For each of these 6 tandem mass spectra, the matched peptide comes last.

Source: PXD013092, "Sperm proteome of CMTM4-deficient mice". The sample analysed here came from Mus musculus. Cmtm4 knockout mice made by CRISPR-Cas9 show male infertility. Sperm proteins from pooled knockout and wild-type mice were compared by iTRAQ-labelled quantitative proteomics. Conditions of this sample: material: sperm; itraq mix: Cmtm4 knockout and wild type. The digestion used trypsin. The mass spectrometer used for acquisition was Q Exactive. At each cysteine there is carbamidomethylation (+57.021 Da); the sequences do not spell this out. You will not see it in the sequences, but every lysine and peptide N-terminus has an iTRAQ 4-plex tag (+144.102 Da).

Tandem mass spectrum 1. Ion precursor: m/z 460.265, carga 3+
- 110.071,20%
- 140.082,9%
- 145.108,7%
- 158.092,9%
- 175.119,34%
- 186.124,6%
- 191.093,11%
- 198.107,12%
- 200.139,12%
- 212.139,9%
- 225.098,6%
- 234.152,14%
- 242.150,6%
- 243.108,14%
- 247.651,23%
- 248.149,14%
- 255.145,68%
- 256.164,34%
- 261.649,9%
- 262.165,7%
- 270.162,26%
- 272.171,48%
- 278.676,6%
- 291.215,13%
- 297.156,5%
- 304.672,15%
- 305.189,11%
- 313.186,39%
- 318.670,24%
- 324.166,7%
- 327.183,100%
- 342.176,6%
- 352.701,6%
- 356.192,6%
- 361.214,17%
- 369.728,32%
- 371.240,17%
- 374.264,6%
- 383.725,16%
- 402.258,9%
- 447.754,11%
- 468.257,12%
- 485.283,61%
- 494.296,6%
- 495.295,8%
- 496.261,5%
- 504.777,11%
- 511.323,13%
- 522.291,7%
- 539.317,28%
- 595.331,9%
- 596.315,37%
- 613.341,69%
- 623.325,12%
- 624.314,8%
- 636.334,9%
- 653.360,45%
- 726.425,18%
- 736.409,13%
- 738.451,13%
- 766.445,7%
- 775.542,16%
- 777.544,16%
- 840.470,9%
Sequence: RTHNIQNVPR
How sure: 0.99
Calculated monoisotopic mass: 1377.7711 Da; Bonds covered: 8 of 9; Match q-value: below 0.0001
Identified fragments:
- 110.071,20% Imm-H
- 140.082,9% unassigned
- 145.108,7% intact tag
- 158.092,9% y_1-NH3
- 175.119,34% y_1
- 186.124,6% y_3++
- 191.093,11% unassigned
- 198.107,12% unassigned
- 200.139,12% unassigned
- 212.139,9% unassigned
- 225.098,6% unassigned
- 234.152,14% unassigned
- 242.150,6% int. IQ
- 243.108,14% int. QN
- 247.651,23% unassigned
- 248.149,14% unassigned
- 255.145,68% y_2-NH3
- 256.164,34% unassigned
- 261.649,9% b_3-NH3++
- 262.165,7% unassigned
- 270.162,26% b_3++
- 272.171,48% y_2
- 278.676,6% unassigned
- 291.215,13% unassigned
- 297.156,5% unassigned
- 304.672,15% unassigned
- 305.189,11% unassigned
- 313.186,39% unassigned
- 318.670,24% b_4-NH3++
- 324.166,7% unassigned
- 327.183,100% b_4++
- 342.176,6% int. QNV
- 352.701,6% unassigned
- 356.192,6% int. NIQ
- 361.214,17% unassigned
- 369.728,32% unassigned
- 371.240,17% y_3
- 374.264,6% a_2
- 383.725,16% b_5++
- 402.258,9% b_2
- 447.754,11% b_6++
- 468.257,12% y_4-NH3
- 485.283,61% y_4
- 494.296,6% unassigned
- 495.295,8% unassigned
- 496.261,5% b_7-NH3++
- 504.777,11% b_7++
- 511.323,13% a_3
- 522.291,7% b_3-NH3
- 539.317,28% b_3
- 595.331,9% unassigned
- 596.315,37% y_5-NH3
- 613.341,69% y_5
- 623.325,12% unassigned
- 624.314,8% unassigned
- 636.334,9% b_4-NH3
- 653.360,45% b_4
- 726.425,18% y_6
- 736.409,13% unassigned
- 738.451,13% a_5
- 766.445,7% b_5
- 775.542,16% unassigned
- 777.544,16% unassigned
- 840.470,9% y_7

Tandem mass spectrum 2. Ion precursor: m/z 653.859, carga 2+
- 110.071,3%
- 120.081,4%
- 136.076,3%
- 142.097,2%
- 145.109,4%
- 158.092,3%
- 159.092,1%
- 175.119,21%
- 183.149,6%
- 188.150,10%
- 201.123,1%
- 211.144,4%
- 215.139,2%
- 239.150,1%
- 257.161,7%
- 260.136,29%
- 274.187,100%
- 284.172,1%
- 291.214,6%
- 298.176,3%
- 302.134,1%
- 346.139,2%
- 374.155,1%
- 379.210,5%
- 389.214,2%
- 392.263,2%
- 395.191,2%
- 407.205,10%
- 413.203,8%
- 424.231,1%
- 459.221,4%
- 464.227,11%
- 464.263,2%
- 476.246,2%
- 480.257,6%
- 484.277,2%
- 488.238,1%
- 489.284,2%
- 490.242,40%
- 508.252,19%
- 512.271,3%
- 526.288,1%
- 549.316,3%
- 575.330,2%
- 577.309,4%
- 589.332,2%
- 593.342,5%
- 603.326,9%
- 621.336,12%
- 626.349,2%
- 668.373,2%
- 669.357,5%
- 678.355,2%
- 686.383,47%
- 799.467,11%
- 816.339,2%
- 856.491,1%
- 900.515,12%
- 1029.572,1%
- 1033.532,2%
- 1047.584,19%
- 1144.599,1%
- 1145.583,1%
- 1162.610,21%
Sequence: DFTLPISDVR
How sure: 0.99
Calculated monoisotopic mass: 1305.7051 Da; Bonds covered: 9 of 9; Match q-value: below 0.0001
Identified fragments:
- 110.071,3% unassigned
- 120.081,4% Imm-F
- 136.076,3% unassigned
- 142.097,2% unassigned
- 145.109,4% intact tag
- 158.092,3% y_1-NH3
- 159.092,1% unassigned
- 175.119,21% y_1
- 183.149,6% int. LP-CO
- 188.150,10% unassigned
- 201.123,1% int. IS
- 211.144,4% int. LP
- 215.139,2% int. TL
- 239.150,1% unassigned
- 257.161,7% y_2-NH3
- 260.136,29% b_1
- 274.187,100% y_2
- 284.172,1% unassigned
- 291.214,6% unassigned
- 298.176,3% int. PIS
- 302.134,1% int. SDV
- 346.139,2% unassigned
- 374.155,1% unassigned
- 379.210,5% a_2
- 389.214,2% y_3
- 392.263,2% unassigned
- 395.191,2% unassigned
- 407.205,10% b_2
- 413.203,8% int. PISD
- 424.231,1% unassigned
- 459.221,4% y_4-NH3
- 464.227,11% unassigned
- 464.263,2% unassigned
- 476.246,2% y_4
- 480.257,6% a_3
- 484.277,2% unassigned
- 488.238,1% unassigned
- 489.284,2% unassigned
- 490.242,40% b_3-H2O
- 508.252,19% b_3
- 512.271,3% int. PISDV
- 526.288,1% unassigned
- 549.316,3% unassigned
- 575.330,2% unassigned
- 577.309,4% unassigned
- 589.332,2% y_5
- 593.342,5% a_4
- 603.326,9% b_4-H2O
- 621.336,12% b_4
- 626.349,2% unassigned
- 668.373,2% y_6-H2O
- 669.357,5% y_6-NH3
- 678.355,2% unassigned
- 686.383,47% y_6
- 799.467,11% y_7
- 816.339,2% unassigned
- 856.491,1% unassigned
- 900.515,12% y_8
- 1029.572,1% y_9-H2O
- 1033.532,2% b_8
- 1047.584,19% y_9
- 1144.599,1% unassigned
- 1145.583,1% unassigned
- 1162.610,21% unassigned

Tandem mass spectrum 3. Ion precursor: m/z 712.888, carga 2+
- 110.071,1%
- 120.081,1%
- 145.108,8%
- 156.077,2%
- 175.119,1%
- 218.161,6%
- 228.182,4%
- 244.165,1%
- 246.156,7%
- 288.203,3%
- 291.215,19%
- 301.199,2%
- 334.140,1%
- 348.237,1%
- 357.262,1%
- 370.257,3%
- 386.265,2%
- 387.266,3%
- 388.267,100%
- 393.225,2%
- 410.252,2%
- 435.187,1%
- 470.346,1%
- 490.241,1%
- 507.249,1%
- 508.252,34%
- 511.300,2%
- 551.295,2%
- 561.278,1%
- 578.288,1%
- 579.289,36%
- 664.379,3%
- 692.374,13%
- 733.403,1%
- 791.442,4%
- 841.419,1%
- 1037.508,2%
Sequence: TFDAIVMDPK
How sure: 0.99
Calculated monoisotopic mass: 1423.7625 Da; Bonds covered: 8 of 9; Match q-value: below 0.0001
Identified fragments:
- 110.071,1% unassigned
- 120.081,1% Imm-F
- 145.108,8% intact tag
- 156.077,2% unassigned
- 175.119,1% unassigned
- 218.161,6% a_1
- 228.182,4% unassigned
- 244.165,1% unassigned
- 246.156,7% b_1
- 288.203,3% unassigned
- 291.215,19% y_1
- 301.199,2% unassigned
- 334.140,1% int. FDA
- 348.237,1% unassigned
- 357.262,1% unassigned
- 370.257,3% y_2-H2O
- 386.265,2% unassigned
- 387.266,3% unassigned
- 388.267,100% y_2
- 393.225,2% b_2
- 410.252,2% unassigned
- 435.187,1% unassigned
- 470.346,1% unassigned
- 490.241,1% b_3-H2O
- 507.249,1% unassigned
- 508.252,34% b_3
- 511.300,2% unassigned
- 551.295,2% a_4
- 561.278,1% b_4-H2O
- 578.288,1% unassigned
- 579.289,36% b_4
- 664.379,3% a_5
- 692.374,13% b_5
- 733.403,1% y_5
- 791.442,4% b_6
- 841.419,1% unassigned
- 1037.508,2% b_8

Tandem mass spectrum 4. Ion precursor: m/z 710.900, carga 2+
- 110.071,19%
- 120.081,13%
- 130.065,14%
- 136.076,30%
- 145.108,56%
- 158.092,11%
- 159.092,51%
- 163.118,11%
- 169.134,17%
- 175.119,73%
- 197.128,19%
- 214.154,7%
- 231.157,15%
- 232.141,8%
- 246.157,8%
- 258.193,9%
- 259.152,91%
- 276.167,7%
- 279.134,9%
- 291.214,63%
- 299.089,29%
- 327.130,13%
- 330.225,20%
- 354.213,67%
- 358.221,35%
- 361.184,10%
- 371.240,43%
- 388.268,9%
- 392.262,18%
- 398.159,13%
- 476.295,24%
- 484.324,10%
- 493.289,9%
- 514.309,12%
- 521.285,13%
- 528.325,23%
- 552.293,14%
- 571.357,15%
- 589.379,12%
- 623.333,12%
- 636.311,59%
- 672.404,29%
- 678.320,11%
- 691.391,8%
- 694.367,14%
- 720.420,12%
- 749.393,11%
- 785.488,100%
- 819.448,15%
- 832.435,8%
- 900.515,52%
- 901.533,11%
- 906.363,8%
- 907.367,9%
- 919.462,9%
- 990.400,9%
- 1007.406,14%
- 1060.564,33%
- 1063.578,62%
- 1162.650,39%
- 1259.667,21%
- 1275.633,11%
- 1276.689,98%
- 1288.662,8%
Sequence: NVYDLTSIPVR
How sure: 0.99
Calculated monoisotopic mass: 1419.7844 Da; Bonds covered: 9 of 10; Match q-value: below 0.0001
Identified fragments:
- 110.071,19% unassigned
- 120.081,13% unassigned
- 130.065,14% unassigned
- 136.076,30% Imm-Y
- 145.108,56% intact tag
- 158.092,11% y_1-NH3
- 159.092,51% unassigned
- 163.118,11% unassigned
- 169.134,17% int. PV-CO
- 175.119,73% y_1
- 197.128,19% int. PV
- 214.154,7% unassigned
- 231.157,15% a_1
- 232.141,8% unassigned
- 246.157,8% unassigned
- 258.193,9% unassigned
- 259.152,91% b_1
- 276.167,7% unassigned
- 279.134,9% unassigned
- 291.214,63% unassigned
- 299.089,29% unassigned
- 327.130,13% unassigned
- 330.225,20% a_2
- 354.213,67% y_3-NH3
- 358.221,35% b_2
- 361.184,10% unassigned
- 371.240,43% y_3
- 388.268,9% unassigned
- 392.262,18% unassigned
- 398.159,13% unassigned
- 476.295,24% unassigned
- 484.324,10% y_4
- 493.289,9% a_3
- 514.309,12% unassigned
- 521.285,13% b_3
- 528.325,23% unassigned
- 552.293,14% unassigned
- 571.357,15% y_5
- 589.379,12% unassigned
- 623.333,12% unassigned
- 636.311,59% b_4
- 672.404,29% y_6
- 678.320,11% unassigned
- 691.391,8% unassigned
- 694.367,14% unassigned
- 720.420,12% unassigned
- 749.393,11% b_5
- 785.488,100% y_7
- 819.448,15% unassigned
- 832.435,8% b_6-H2O
- 900.515,52% y_8
- 901.533,11% unassigned
- 906.363,8% unassigned
- 907.367,9% unassigned
- 919.462,9% b_7-H2O
- 990.400,9% unassigned
- 1007.406,14% unassigned
- 1060.564,33% unassigned
- 1063.578,62% y_9
- 1162.650,39% y_10
- 1259.667,21% unassigned
- 1275.633,11% unassigned
- 1276.689,98% unassigned
- 1288.662,8% unassigned

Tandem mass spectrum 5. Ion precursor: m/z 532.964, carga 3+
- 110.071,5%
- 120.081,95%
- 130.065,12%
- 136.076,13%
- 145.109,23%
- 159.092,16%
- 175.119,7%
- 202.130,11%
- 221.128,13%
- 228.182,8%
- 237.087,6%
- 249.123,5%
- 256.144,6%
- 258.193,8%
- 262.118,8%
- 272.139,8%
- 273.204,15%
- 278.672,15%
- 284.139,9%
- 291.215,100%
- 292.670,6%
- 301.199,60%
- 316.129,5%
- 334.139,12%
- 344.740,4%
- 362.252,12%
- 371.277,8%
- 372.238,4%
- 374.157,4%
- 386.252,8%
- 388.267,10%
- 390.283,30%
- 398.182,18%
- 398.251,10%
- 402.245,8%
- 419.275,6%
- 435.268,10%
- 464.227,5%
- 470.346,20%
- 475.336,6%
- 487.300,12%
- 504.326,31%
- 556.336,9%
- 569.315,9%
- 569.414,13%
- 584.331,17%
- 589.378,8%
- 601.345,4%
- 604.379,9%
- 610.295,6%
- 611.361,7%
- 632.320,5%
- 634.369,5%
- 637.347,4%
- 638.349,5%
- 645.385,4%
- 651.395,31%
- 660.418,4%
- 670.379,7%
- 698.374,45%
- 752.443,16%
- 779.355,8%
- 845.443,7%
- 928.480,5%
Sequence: GVPWNFTFNVK
How sure: 0.99
Calculated monoisotopic mass: 1595.8704 Da; Bonds covered: 10 of 10; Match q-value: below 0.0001
Identified fragments:
- 110.071,5% unassigned
- 120.081,95% Imm-F
- 130.065,12% unassigned
- 136.076,13% unassigned
- 145.109,23% intact tag
- 159.092,16% Imm-W
- 175.119,7% unassigned
- 202.130,11% b_1
- 221.128,13% int. FT-CO
- 228.182,8% unassigned
- 237.087,6% unassigned
- 249.123,5% int. FT
- 256.144,6% int. PW-CO
- 258.193,8% unassigned
- 262.118,8% int. NF
- 272.139,8% unassigned
- 273.204,15% a_2
- 278.672,15% unassigned
- 284.139,9% int. PW
- 291.215,100% y_1
- 292.670,6% unassigned
- 301.199,60% b_2
- 316.129,5% unassigned
- 334.139,12% unassigned
- 344.740,4% unassigned
- 362.252,12% unassigned
- 371.277,8% unassigned
- 372.238,4% unassigned
- 374.157,4% unassigned
- 386.252,8% unassigned
- 388.267,10% unassigned
- 390.283,30% y_2
- 398.182,18% int. PWN
- 398.251,10% b_3
- 402.245,8% unassigned
- 419.275,6% unassigned
- 435.268,10% unassigned
- 464.227,5% unassigned
- 470.346,20% unassigned
- 475.336,6% unassigned
- 487.300,12% y_3-NH3
- 504.326,31% y_3
- 556.336,9% a_4
- 569.315,9% unassigned
- 569.414,13% unassigned
- 584.331,17% b_4
- 589.378,8% unassigned
- 601.345,4% unassigned
- 604.379,9% unassigned
- 610.295,6% unassigned
- 611.361,7% unassigned
- 632.320,5% unassigned
- 634.369,5% y_4-NH3
- 637.347,4% unassigned
- 638.349,5% unassigned
- 645.385,4% unassigned
- 651.395,31% y_4
- 660.418,4% unassigned
- 670.379,7% a_5
- 698.374,45% b_5
- 752.443,16% y_5
- 779.355,8% unassigned
- 845.443,7% b_6
- 928.480,5% b_7-H2O

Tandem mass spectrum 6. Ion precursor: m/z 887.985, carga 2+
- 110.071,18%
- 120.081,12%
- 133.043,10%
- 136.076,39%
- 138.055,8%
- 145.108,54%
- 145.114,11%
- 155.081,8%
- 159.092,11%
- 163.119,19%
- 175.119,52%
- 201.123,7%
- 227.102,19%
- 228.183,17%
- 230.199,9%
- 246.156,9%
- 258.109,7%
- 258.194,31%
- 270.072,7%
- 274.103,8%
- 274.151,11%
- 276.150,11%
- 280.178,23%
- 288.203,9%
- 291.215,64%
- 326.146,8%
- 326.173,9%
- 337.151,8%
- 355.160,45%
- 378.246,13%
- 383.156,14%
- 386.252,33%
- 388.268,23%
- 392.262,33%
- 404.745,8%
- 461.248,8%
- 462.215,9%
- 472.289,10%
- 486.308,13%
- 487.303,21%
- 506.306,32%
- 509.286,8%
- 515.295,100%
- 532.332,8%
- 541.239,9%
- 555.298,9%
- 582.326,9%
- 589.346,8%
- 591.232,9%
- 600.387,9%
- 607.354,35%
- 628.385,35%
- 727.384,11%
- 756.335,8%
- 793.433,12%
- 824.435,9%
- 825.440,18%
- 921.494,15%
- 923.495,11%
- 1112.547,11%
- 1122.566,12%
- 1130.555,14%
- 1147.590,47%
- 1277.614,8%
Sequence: LQELPEQWTNTK
How sure: 0.99
Calculated monoisotopic mass: 1773.9505 Da; Bonds covered: 10 of 11; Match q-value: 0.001
Identified fragments:
- 110.071,18% unassigned
- 120.081,12% unassigned
- 133.043,10% unassigned
- 136.076,39% unassigned
- 138.055,8% unassigned
- 145.108,54% intact tag
- 145.114,11% unassigned
- 155.081,8% unassigned
- 159.092,11% Imm-W
- 163.119,19% unassigned
- 175.119,52% unassigned
- 201.123,7% unassigned
- 227.102,19% int. PE
- 228.183,17% unassigned
- 230.199,9% a_1
- 246.156,9% unassigned
- 258.109,7% int. QE
- 258.194,31% b_1
- 270.072,7% unassigned
- 274.103,8% unassigned
- 274.151,11% unassigned
- 276.150,11% unassigned
- 280.178,23% unassigned
- 288.203,9% unassigned
- 291.215,64% y_1
- 326.146,8% unassigned
- 326.173,9% unassigned
- 337.151,8% int. PEQ-H2O
- 355.160,45% int. PEQ
- 378.246,13% unassigned
- 383.156,14% unassigned
- 386.252,33% b_2
- 388.268,23% unassigned
- 392.262,33% y_2
- 404.745,8% unassigned
- 461.248,8% y_6++
- 462.215,9% unassigned
- 472.289,10% unassigned
- 486.308,13% unassigned
- 487.303,21% a_3
- 506.306,32% y_3
- 509.286,8% unassigned
- 515.295,100% b_3
- 532.332,8% unassigned
- 541.239,9% int. PEQW
- 555.298,9% unassigned
- 582.326,9% unassigned
- 589.346,8% y_4-H2O
- 591.232,9% unassigned
- 600.387,9% a_4
- 607.354,35% y_4
- 628.385,35% b_4
- 727.384,11% unassigned
- 756.335,8% int. PEQWTN
- 793.433,12% y_5
- 824.435,9% unassigned
- 825.440,18% unassigned
- 921.494,15% y_6
- 923.495,11% unassigned
- 1112.547,11% unassigned
- 1122.566,12% unassigned
- 1130.555,14% y_8-NH3
- 1147.590,47% y_8
- 1277.614,8% unassigned